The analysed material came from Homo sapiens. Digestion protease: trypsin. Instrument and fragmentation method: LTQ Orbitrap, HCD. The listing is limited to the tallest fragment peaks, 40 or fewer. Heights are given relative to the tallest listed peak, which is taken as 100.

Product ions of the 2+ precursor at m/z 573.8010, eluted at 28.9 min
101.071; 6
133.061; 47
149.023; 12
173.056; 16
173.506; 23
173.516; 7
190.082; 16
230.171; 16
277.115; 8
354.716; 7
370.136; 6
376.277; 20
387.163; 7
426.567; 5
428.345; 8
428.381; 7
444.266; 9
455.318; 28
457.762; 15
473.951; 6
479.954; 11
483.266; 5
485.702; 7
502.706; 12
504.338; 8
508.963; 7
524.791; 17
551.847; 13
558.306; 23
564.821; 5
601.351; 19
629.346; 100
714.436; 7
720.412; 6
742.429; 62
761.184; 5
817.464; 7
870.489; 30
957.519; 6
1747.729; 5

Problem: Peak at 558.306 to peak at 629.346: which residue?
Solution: The gap equals 71.040 and corresponds to alanine (A), which has a residue mass of 71.037.

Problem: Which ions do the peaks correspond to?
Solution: [(133.061, "y1"), (190.082, "y2"), (277.115, "y3"), (444.266, "b2"), (558.306, "b3"), (629.346, "b4"), (742.429, "b5"), (870.489, "b6"), (957.519, "b7"), (173.056, "y2-NH3"), (387.163, "y4-H2O"), (601.351, "a4"), (714.436, "a5"), (101.071, "Imm-Q"), (230.171, "intact tag")]

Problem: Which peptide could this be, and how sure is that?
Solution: {"(+229.16)-VDNALQSGN": "99%"}

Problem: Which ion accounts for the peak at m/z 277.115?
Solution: At m/z 277.115 the ion is y3, which denotes the last 3 residues (SGN), charge 1+.

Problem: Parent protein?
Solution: Immunoglobulin kappa constant (IGKC, P01834), residues 43 to 51; the same sequence is also encoded elsewhere (other genes: 1).

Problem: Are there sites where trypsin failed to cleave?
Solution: None.